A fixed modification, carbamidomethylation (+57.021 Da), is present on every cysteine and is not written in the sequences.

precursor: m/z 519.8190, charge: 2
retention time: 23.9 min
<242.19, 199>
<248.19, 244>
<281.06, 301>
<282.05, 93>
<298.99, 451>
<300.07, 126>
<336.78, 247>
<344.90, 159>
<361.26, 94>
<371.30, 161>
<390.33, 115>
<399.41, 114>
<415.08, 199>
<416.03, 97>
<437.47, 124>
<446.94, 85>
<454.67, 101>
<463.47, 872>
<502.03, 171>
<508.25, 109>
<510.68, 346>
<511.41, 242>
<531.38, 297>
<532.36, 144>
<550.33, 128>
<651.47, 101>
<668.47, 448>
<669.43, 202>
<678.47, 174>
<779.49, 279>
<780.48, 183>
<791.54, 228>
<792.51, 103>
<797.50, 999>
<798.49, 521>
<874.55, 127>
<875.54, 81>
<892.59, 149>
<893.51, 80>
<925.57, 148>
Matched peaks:
797.50,y7
463.47,y8^2+
798.49,y7 iso1
668.47,y6
510.68,precursor-18^2+
531.38,y5
779.49,y7-18
248.19,y2
791.54,b7
669.43,y6 iso1
242.19,b2
678.47,b6
371.30,b3
892.59,b8
925.57,y8
874.55,b8-18
399.41,y7^2+
508.25,b4
792.51,b7 iso1
651.47,y6-17
361.26,y3
446.94,b8^2+
893.51,b8 iso1
Assignment: LKEHGLLTK
Confidence: 99%
Molecular formula: C47H83N13O13
Monoisotopic mass: 1037.6233 Da
Precursor error: +0.1 ppm
Bonds covered: 7 of 8
Measured neutral mass: 1037.623 Da
Residues the ladder does not order: G5-L6

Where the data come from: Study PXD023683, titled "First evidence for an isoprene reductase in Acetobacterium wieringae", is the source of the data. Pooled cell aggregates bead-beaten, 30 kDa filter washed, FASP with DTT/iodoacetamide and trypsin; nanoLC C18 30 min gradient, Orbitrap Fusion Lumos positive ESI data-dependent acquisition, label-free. Experimental condition: organism: enrichment culture (Acetobacterium wieringae and Comamonas sp.); material: cells; medium: H2/bicarbonate minimal medium; treatment: isoprene; time: 10 days. For digestion, trypsin was used. These are HCD spectra acquired on Orbitrap Fusion Lumos. Fragments were measured at unit resolution, so match them within 0.5 m/z.